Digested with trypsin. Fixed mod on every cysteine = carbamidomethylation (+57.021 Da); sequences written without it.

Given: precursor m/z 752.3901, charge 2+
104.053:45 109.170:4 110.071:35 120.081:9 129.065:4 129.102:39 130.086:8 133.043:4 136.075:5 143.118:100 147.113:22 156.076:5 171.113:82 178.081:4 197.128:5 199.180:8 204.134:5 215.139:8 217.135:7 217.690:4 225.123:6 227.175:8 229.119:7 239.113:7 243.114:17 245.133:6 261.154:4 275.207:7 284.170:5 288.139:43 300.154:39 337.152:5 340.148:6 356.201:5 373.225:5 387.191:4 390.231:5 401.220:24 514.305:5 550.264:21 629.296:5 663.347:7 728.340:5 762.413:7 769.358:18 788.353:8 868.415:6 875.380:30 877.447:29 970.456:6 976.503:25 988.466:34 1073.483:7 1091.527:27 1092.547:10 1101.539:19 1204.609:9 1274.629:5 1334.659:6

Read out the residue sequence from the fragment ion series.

A precursor at m/z 752.3901 with charge 2+ means a neutral mass of 1502.766 Da.

Take water plus a proton (19.018) as the start and read the y series from the C-terminus:
y1 147.113: +128.095 = K
y2 275.207: +128.094 = K
y3 390.231: +115.024 = D
y4 550.264: +160.033 = C(+57.02)
y5 663.347: +113.083 = L/I
y6 762.413: +99.066 = V
y7 877.447: +115.034 = D
y8 976.503: +99.056 = V
y9 1091.527: +115.024 = D
y10 1204.609: +113.082 = L/I
Last y -> MH+ (whole peptide): 299.16 = a gap (could be L/I + W, in either order)

With a proton (1.007) as the starting point, the b ladder from the N-terminus reads:
b2 171.113: +170.106 = a gap (could be A + V, or G + L/I, in either order)
b3 300.154: +129.041 = E

Together the steps give [gap 170.106]ELDVDVLCDKK, with each open stretch written as its mass. L = Leu or Ile.

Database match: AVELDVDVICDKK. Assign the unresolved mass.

170.106 = AV (calculated 170.106)
The peptide's calculated mass is 1502.765 Da.

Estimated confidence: near certain, 99%
Fragment matches:
147.113	y1
275.207	y2
390.231	y3
550.264	y4
663.347	y5
762.413	y6
877.447	y7
976.503	y8
1091.527	y9
1204.609	y10
171.113	b2
300.154	b3
129.102	y1-H2O
130.086	y1-NH3
143.118	a2
229.119	internal VE
133.043	imm. C(cam)
Likely also present: GVMLLLSDSTNSHK, charge 2, m/z 751.39; its peaks: y2 284.170, b3 288.139, b4 401.220, b5 514.305, y7 788.353, y8 875.380, y9 988.466